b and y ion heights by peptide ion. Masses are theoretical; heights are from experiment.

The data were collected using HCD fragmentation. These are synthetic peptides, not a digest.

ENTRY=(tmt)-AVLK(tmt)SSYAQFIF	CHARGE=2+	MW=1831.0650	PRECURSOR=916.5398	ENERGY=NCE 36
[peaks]
279.170 <2> "y2"
301.207 <10> "b1"
400.276 <7> "b2"
513.360 <5> "b3"
522.845 <11> "b6++"
604.376 <24> "b7++"
639.895 <35> "b8++"
703.924 <100> "b9++"
777.458 <34> "b10++"
834.000 <6> "b11++"
870.618 <2> "b4"
957.650 <1> "b5"
1044.682 <2> "b6"
1207.745 <2> "b7"
1278.782 <3> "b8"
1406.841 <2> "b9"

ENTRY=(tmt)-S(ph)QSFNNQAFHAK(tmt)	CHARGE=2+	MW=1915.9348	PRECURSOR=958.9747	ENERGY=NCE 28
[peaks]
376.276 <100> "y1"
397.169 <31> "b1"
447.313 <86> "y2"
584.372 <87> "y3"
731.440 <43> "y4"
735.822 <6> "b10++"
771.340 <6> "b11++"
802.477 <30> "y5"
930.536 <17> "y6"
987.413 <7> "b6"
1044.579 <15> "y7"
1115.472 <10> "b7"
1158.622 <19> "y8"
1186.509 <11> "b8"
1305.690 <12> "y9"
1333.578 <15> "b9"
1392.722 <15> "y10"
1470.636 <7> "b10"
1520.781 <13> "y11"

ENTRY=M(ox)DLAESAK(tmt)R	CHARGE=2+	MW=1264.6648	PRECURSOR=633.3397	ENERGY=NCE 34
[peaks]
175.119 <7> "y1"
263.070 <4> "b2"
345.727 <18> "y4++"
376.154 <4> "b3"
410.248 <2> "y5++"
445.766 <4> "y6++"
447.191 <2> "b4"
502.309 <100> "y7++"
559.822 <4> "y8++"
603.414 <2> "y3"
690.446 <3> "y4"
819.489 <3> "y5"
890.526 <4> "y6"

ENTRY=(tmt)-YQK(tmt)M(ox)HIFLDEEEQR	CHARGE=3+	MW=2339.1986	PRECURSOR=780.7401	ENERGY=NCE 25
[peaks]
175.119 <28> "y1"
303.178 <72> "y2"
393.234 <12> "b1"
432.220 <24> "y3"
439.779 <6> "b3++"
513.296 <14> "b4++"
561.263 <16> "y4"
581.826 <39> "b5++"
638.368 <100> "b6++"
690.305 <76> "y5"
711.902 <22> "b7++"
768.444 <27> "b8++"
805.332 <17> "y6"
825.958 <95> "b9++"
890.479 <21> "b10++"
918.416 <23> "y7"
955.000 <25> "b11++"
974.493 <10> "y13++"
1019.521 <80> "b12++"
1065.485 <81> "y8"
1083.551 <20> "b13++"
1178.569 <21> "y9"

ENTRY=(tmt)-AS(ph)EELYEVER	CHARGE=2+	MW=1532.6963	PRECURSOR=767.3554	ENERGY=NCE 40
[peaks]
175.119 <100> "y1"
301.207 <32> "b1"
304.162 <12> "y2"
403.230 <36> "y3"
468.206 <2> "b2"
532.273 <8> "y4"
597.248 <2> "b3"
695.336 <8> "y5"
726.291 <10> "b4"
808.420 <18> "y6"
839.375 <9> "b5"
937.463 <11> "y7"
1002.438 <2> "b6"
1066.505 <7> "y8"
1131.481 <2> "b7"

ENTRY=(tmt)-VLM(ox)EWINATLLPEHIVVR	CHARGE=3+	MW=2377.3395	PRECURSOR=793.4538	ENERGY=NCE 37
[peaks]
175.119 <8> "y1"
274.187 <3> "y2"
312.203 <7> "y5++"
329.239 <5> "b1"
373.256 <5> "y3"
425.251 <18> "y7++"
442.323 <9> "b2"
481.793 <4> "y8++"
486.340 <6> "y4"
589.358 <10> "b3"
623.399 <16> "y5"
718.401 <51> "b4"
752.441 <7> "y6"
849.494 <100> "y7"
904.480 <40> "b5"
962.578 <27> "y8"
1017.564 <20> "b6"
1075.662 <18> "y9"
1131.607 <7> "b7"
1176.710 <17> "y10"
1202.644 <3> "b8"
1247.747 <9> "y11"
1303.692 <3> "b9"
1361.790 <15> "y12"
1474.874 <2> "y13"

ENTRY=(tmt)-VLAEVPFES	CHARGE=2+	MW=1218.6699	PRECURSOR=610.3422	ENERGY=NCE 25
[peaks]
235.092 <5> "y2"
382.161 <1> "y3"
442.323 <1> "b2"
479.214 <40> "y4"
513.360 <2> "b3"
578.282 <2> "y5"
642.402 <21> "b4"
741.471 <100> "b5"
985.592 <11> "b7"

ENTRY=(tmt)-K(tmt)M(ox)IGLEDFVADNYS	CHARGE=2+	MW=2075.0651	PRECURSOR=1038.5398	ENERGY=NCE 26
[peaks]
269.113 <7> "y2"
383.156 <4> "y3"
498.183 <2> "y4"
569.220 <5> "y5"
587.428 <9> "b1"
631.365 <69> "b7++"
668.289 <3> "y6"
704.899 <52> "b8++"
734.464 <3> "b2"
754.433 <85> "b9++"
789.952 <47> "b10++"
847.465 <100> "b11++"
904.487 <84> "b12++"
986.018 <52> "b13++"
1017.653 <5> "b5"
1146.696 <5> "b6"
1261.723 <8> "b7"
1408.791 <5> "b8"
1507.859 <6> "b9"
1578.897 <2> "b10"
1693.923 <1> "b11"

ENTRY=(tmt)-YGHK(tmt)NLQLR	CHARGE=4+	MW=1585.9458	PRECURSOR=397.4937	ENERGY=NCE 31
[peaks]
175.119 <30> "y1"
288.203 <23> "y2"
294.161 <65> "b3++"
315.529 <27> "b4+++"
353.543 <56> "b5+++"
379.907 <3> "y7+++"
391.238 <12> "b6+++"
393.234 <69> "b1"
398.914 <1> "y8+++"
416.262 <41> "y3"
433.924 <5> "b7+++"
450.255 <100> "b2"
472.790 <16> "b4++"
500.827 <52> "y6++"
529.346 <25> "y4"
529.811 <27> "b5++"
569.356 <2> "y7++"
586.353 <6> "b6++"
587.314 <3> "b3"
597.867 <5> "y8++"
643.389 <45> "y5"
650.382 <3> "b7++"

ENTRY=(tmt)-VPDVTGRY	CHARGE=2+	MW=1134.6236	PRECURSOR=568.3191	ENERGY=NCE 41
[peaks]
182.081 <9> "y1"
329.239 <86> "b1"
338.182 <4> "y2"
395.204 <13> "y3"
426.291 <3> "b2"
477.782 <3> "b7++"
496.251 <8> "y4"
541.318 <100> "b3"
595.320 <77> "y5"
640.387 <22> "b4"
710.347 <11> "y6"
741.434 <8> "b5"
807.400 <77> "y7"

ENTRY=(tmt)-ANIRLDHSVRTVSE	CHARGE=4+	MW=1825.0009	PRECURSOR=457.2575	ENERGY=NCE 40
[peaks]
148.060 <25> "y1"
235.092 <9> "y2"
301.207 <4> "b1"
342.721 <10> "b4++"
350.540 <6> "b7+++"
379.551 <2> "b8+++"
412.573 <1> "b9+++"
415.250 <12> "b2"
456.777 <100> "b6++"
464.607 <16> "b10+++"
498.290 <6> "b11+++"
525.306 <13> "b7++"
528.334 <4> "b3"
531.312 <3> "b12+++"
560.323 <3> "b13+++"
568.822 <6> "b8++"
591.310 <4> "y5"
618.357 <6> "b9++"
690.378 <5> "y6"
777.410 <6> "y7"

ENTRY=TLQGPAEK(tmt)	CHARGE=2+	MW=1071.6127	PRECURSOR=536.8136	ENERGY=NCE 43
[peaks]
215.139 <26> "b2"
337.208 <30> "y4++"
343.198 <5> "b3"
376.276 <100> "y1"
505.318 <68> "y2"
576.355 <45> "y3"
673.408 <78> "y4"
730.430 <89> "y5"
858.488 <8> "y6"

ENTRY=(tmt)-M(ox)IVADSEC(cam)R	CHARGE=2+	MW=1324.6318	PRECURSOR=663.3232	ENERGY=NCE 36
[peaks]
175.119 <19> "y1"
335.150 <56> "y2"
377.206 <13> "b1"
464.192 <1> "y3"
490.290 <7> "b2"
551.224 <100> "y4"
589.358 <7> "b3"
660.395 <3> "b4"
666.251 <5> "y5"
737.288 <15> "y6"
775.422 <13> "b5"
836.357 <18> "y7"
862.454 <4> "b6"
949.441 <25> "y8"
991.497 <8> "b7"